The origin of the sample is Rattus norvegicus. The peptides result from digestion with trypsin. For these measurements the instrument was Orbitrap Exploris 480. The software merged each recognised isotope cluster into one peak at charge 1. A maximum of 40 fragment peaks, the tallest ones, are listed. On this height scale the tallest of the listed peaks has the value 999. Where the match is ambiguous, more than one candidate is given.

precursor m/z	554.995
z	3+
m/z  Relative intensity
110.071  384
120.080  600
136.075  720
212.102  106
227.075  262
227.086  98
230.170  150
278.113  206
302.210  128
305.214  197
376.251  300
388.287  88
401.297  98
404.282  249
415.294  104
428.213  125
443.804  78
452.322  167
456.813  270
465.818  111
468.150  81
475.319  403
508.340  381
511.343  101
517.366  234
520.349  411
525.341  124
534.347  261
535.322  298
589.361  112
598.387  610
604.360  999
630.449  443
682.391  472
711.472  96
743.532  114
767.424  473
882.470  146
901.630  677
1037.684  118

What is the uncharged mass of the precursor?
Result 1661.963 Da; calc: (m/z − 1.00728) × 3.

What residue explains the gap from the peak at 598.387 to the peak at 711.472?
The spacing of 113.085 matches leucine or isoleucine (L/I), whose residue mass is 113.084.

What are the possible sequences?
1. (tmtpro)-AVEYNALFK(tmtpro) [99%]

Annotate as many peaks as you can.
  120.080 imm(F)
  136.075 imm(Y)
  305.214 tag ion
  376.251 b1
  475.319 b2
  598.387 y2
  604.360 b3
  711.472 y3
  767.424 b4

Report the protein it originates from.
AP-1 complex subunit gamma (Ap1g1, A0A8I5Y697), residues 591 to 599; it is shared, with other genes numbering 1.

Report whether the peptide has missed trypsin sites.
None.